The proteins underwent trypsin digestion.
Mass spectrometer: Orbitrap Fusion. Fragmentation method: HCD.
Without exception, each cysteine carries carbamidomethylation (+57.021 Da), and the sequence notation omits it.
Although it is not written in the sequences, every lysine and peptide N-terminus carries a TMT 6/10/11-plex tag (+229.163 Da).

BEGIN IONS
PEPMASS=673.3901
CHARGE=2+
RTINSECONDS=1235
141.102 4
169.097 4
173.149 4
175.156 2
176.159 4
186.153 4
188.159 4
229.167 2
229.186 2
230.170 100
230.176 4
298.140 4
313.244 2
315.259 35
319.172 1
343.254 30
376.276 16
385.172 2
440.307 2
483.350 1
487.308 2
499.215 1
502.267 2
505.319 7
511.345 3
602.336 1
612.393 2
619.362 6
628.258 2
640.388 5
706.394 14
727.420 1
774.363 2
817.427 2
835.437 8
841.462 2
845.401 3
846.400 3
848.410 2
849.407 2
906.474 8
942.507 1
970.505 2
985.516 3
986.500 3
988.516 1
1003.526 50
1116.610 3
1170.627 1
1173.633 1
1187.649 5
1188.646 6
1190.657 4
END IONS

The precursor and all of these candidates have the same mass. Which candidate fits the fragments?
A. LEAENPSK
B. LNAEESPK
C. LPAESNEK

Choice C, LPAESNEK. Matched b and y ions per candidate: 5 for A, 5 for B and 15 for C.

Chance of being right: 99%
Identified fragments: 141.10 internal-PA-CO, 169.10 internal-PA, 230.17 intact tag, 298.14 internal-PAE, 315.26 a1, 343.25 b1, 376.28 y1, 385.17 internal-PAES, 440.31 b2, 483.35 a3, 487.31 y2-H2O, 499.22 internal-PAESN, 502.27 y7(2+), 505.32 y2, 511.35 b3, 602.34 y3-NH3, 612.39 a4, 619.36 y3, 628.26 internal-PAESNE, 640.39 b4, 706.39 y4, 727.42 b5, 817.43 y5-H2O, 835.44 y5, 841.46 b6, 906.47 y6, 942.51 a7, 970.51 b7, 985.52 y7-H2O, 986.50 y7-NH3, 1003.53 y7